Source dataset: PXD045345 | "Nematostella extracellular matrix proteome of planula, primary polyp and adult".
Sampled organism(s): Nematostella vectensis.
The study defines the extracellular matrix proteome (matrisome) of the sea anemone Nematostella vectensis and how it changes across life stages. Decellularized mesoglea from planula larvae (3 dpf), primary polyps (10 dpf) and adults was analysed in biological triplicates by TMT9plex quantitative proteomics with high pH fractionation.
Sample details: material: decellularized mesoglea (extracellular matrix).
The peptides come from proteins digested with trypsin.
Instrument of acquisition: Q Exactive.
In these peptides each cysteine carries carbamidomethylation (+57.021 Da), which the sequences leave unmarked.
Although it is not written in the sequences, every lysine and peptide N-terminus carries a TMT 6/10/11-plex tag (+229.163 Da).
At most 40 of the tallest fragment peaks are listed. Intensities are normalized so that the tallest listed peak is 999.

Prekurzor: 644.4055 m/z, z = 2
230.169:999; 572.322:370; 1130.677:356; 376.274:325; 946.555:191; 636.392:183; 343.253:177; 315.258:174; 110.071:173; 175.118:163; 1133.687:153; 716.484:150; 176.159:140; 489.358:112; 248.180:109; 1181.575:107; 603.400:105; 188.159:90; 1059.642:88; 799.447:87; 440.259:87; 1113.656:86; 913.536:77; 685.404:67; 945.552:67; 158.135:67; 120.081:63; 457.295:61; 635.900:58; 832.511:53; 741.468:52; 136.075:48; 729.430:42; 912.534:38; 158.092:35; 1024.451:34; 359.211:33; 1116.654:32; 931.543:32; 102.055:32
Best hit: INDINLK
Chance of being right: 99%
PTMs: only the fixed ones
Formula: C52[13C]8H104N12[15N]2O16
Matched intensity: 51%
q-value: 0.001
Protein's organism: Nematostella vectensis
Precursor neutral mass: 1286.796 Da
Order not fixed by the main ion series: none
Peak identities:
230.169:999 (intact tag); 572.322:370 (b3); 1130.677:356 (unknown); 376.274:325 (y1); 946.555:191 (unknown); 636.392:183 (unknown); 343.253:177 (b1); 315.258:174 (a1); 110.071:173 (unknown); 175.118:163 (unknown); 1133.687:153 (unknown); 716.484:150 (y4); 176.159:140 (unknown); 489.358:112 (y2); 248.180:109 (unknown); 1181.575:107 (unknown); 603.400:105 (y3); 188.159:90 (unknown); 1059.642:88 (unknown); 799.447:87 (b5); 440.259:87 (unknown); 1113.656:86 (unknown); 913.536:77 (unknown); 685.404:67 (b4); 945.552:67 (y6); 158.135:67 (unknown); 120.081:63 (unknown); 457.295:61 (b2); 635.900:58 (unknown); 832.511:53 (unknown); 741.468:52 (unknown); 136.075:48 (unknown); 729.430:42 (unknown); 912.534:38 (b6); 158.092:35 (unknown); 1024.451:34 (unknown); 359.211:33 (unknown); 1116.654:32 (unknown); 931.543:32 (unknown); 102.055:32 (unknown)